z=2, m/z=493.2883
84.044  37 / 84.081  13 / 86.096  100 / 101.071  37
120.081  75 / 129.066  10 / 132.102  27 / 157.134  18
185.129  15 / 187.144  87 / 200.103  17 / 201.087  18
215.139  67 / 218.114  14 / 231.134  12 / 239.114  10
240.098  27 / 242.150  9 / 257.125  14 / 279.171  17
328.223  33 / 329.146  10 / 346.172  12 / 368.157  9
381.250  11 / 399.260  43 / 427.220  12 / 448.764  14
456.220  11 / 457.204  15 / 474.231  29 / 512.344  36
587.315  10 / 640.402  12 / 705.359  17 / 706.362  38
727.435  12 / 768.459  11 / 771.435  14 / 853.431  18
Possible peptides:
- TLLAIQQQA, probability 99%
Modified residues: none
Calculated mass: 984.5604 Da
Intensity explained: 69%
Neutral mass: 984.562 Da
Assigned peaks:
84.044  37 <imm. Q-NH3> / 84.081  13 <unassigned> / 86.096  100 <imm. L/I> / 101.071  37 <imm. Q>
120.081  75 <unassigned> / 129.066  10 <unassigned> / 132.102  27 <unassigned> / 157.134  18 <int(LA-CO)>
185.129  15 <int(LA)> / 187.144  87 <a2> / 200.103  17 <y2-H2O> / 201.087  18 <y2-NH3>
215.139  67 <b2> / 218.114  14 <y2> / 231.134  12 <unassigned> / 239.114  10 <unassigned>
240.098  27 <unassigned> / 242.150  9 <int(IQ)> / 257.125  14 <int(QQ)> / 279.171  17 <unassigned>
328.223  33 <b3> / 329.146  10 <y3-NH3> / 346.172  12 <y3> / 368.157  9 <unassigned>
381.250  11 <b4-H2O> / 399.260  43 <b4> / 427.220  12 <unassigned> / 448.764  14 <unassigned>
456.220  11 <y4-H2O> / 457.204  15 <y4-NH3> / 474.231  29 <y4> / 512.344  36 <b5>
587.315  10 <y5> / 640.402  12 <b6> / 705.359  17 <unassigned> / 706.362  38 <unassigned>
727.435  12 <unassigned> / 768.459  11 <b7> / 771.435  14 <y7> / 853.431  18 <unassigned>

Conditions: Organism(s): Homo sapiens. Conditions of this sample: run type: fraction series; strain: SK-N-MC expressing HLA-A*02:01; material: cells; health: Ewing sarcoma; treatment: interferon gamma; dose: 100 IU/mL; time: 24 h; extract: HLA class I peptides (bb7.2 immunoprecipitation); fraction: 7. No digest: the peptides were measured without adding a protease. Fragmentation by HCD; spectra measured on Orbitrap Fusion.